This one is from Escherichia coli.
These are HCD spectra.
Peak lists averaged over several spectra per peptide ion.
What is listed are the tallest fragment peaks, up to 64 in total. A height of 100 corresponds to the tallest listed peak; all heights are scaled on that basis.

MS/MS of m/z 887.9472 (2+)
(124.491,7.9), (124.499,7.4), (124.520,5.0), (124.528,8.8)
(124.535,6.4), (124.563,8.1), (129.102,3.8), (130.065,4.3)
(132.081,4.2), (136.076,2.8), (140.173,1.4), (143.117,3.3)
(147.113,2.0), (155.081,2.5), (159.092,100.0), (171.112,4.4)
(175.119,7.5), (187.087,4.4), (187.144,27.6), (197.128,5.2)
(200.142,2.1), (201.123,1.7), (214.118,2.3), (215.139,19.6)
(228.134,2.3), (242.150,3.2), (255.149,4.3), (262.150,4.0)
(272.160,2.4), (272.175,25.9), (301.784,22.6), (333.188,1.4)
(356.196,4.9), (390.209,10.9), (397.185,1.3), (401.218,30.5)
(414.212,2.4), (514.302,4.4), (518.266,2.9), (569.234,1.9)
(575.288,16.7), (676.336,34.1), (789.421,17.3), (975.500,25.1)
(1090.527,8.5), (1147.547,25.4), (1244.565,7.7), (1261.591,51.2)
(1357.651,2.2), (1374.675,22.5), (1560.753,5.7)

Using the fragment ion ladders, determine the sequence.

From precursor m/z 887.9472 and charge 2+, the neutral mass comes to 1773.880 Da.

y ladder from the C-terminus, baseline water + proton = 19.018:
y1 175.119: +156.101 = R
y2 262.150: +87.031 = S
y3 333.188: +71.038 = A
y4 390.209: +57.021 = G
y5 518.266: +128.057 = Q
y6 575.288: +57.022 = G
y7 676.336: +101.048 = T
y8 789.421: +113.085 = L/I
y9 975.500: +186.079 = W
y10 1090.527: +115.027 = D
y11 1147.547: +57.020 = G
y12 1261.591: +114.044 = N
y13 1374.675: +113.084 = L/I
y14 1560.753: +186.078 = W
Step from the final y ion to the whole peptide (MH+): 214.13 = a gap that may be L/I + T (this step gives no order)

From a start of one proton (1.007), the b ions read from the N-terminal end:
b2 215.139: +214.132 = a gap that may be L/I + T (this step gives no order)
b3 401.218: +186.079 = W
b4 514.302: +113.084 = L/I

What the steps support is [214.132]WLNGDWLTGQGASR; they leave the rest open. Leu and Ile weigh the same, so both are written L.

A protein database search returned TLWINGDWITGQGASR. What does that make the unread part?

214.132: TL, 214.132 by calculation
Its calculated mass is 1773.880 Da, and the precursor gives 1773.880.

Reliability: firm
What each peak is: 175.119 [y1] | 262.150 [y2] | 333.188 [y3] | 390.209 [y4] | 518.266 [y5] | 575.288 [y6] | 676.336 [y7] | 789.421 [y8] | 975.500 [y9] | 1090.527 [y10] | 1147.547 [y11] | 1261.591 [y12] | 1374.675 [y13] | 1560.753 [y14] | 215.139 [b2] | 401.218 [b3] | 514.302 [b4] | 1244.565 [y12-NH3] | 1357.651 [y13-NH3] | 197.128 [b2-H2O] | 187.144 [a2] | 200.142 [internal IN-CO] | 228.134 [internal IN] | 272.160 [internal ITG] | 414.212 [internal WIN] | 159.092 [immonium W]